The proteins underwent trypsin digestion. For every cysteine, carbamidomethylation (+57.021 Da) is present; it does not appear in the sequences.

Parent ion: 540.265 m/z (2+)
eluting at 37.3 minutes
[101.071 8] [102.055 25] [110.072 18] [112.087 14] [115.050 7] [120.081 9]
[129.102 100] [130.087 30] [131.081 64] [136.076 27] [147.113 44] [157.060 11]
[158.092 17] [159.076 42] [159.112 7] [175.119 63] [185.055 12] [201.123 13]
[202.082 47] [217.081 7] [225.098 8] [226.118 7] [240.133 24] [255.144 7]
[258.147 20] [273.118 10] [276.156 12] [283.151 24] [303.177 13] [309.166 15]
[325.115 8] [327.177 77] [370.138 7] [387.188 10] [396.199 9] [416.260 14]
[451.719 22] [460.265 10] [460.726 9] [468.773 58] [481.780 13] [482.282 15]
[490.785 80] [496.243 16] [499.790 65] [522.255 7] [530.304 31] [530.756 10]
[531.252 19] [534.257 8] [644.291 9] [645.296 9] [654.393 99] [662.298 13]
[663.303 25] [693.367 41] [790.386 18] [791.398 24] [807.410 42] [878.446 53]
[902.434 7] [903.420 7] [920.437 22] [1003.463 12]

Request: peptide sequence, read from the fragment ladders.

Precursor neutral mass is 1078.515 Da (m/z 540.265, charge state 2+).

y series read C-terminus first; origin at water plus a proton (19.018):
y1 175.119: +156.101 = R
y2 303.177: +128.058 = Q
y3 416.260: +113.083 = L/I
y4 530.304: +114.044 = N
y5 693.367: +163.063 = Y
y6 807.410: +114.043 = N
y7 878.446: +71.036 = A
Between the last y ion and the whole peptide (MH+): 201.08 = a gap, perhaps N + S

Starting from a proton (1.007), the b series reads from the N-terminus:
b2 202.082: +201.075 = a gap, perhaps N + S
b3 273.118: +71.036 = A

These steps get as far as (201.075 Da)ANYNLQR, leaving the gaps open. L = Leu or Ile.

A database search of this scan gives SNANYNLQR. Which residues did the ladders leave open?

Gap 201.075 -> SN (201.075)
Calculated mass 1078.516 Da; observed 1078.515 Da.

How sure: high, 99%
Annotation: 175.119 is y(1)+, 878.446 is y(7)+, 202.082 is b(2)+, 807.410 is y(6)+, 693.367 is y(5)+, 530.304 is y(4)+, 136.076 is imm Y, 790.386 is y(6)-NH3+, 158.092 is y(1)-NH3+, 416.260 is y(3)+, 112.087 is imm R-NH3, 303.177 is y(2)+, 185.055 is b(2)-NH3+, 273.118 is b(3)+, 101.071 is imm Q, 370.138 is b(4)-NH3+